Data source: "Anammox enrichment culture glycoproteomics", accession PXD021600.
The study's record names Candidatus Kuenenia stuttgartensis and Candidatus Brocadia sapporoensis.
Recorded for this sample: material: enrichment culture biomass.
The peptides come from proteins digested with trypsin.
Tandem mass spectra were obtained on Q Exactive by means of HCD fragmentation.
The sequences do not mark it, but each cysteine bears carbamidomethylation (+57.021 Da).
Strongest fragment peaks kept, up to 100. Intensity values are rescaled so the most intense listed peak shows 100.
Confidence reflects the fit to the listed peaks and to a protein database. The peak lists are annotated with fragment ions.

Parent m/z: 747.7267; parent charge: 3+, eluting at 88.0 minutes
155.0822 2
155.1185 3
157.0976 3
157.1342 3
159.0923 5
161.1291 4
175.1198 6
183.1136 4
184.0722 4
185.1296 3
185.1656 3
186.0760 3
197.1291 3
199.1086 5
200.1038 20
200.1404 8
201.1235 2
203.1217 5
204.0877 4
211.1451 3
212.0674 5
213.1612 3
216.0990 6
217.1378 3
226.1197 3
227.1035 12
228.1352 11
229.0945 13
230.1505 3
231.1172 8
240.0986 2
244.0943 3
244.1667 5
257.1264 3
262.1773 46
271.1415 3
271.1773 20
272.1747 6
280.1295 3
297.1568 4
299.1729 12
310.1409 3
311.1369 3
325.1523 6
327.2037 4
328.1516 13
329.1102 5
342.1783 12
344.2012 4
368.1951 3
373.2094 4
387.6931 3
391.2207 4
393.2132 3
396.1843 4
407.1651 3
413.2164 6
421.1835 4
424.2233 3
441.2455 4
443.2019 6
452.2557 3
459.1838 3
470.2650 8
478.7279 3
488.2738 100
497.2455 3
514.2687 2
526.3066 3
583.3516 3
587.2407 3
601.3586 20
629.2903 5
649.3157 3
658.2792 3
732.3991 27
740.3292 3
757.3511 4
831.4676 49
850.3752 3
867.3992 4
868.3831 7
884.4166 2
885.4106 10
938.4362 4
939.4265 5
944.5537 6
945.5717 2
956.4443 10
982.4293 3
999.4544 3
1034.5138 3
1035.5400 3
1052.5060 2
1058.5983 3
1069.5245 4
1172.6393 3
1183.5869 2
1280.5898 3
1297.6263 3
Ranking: none found
Measured neutral mass: 2240.158 Da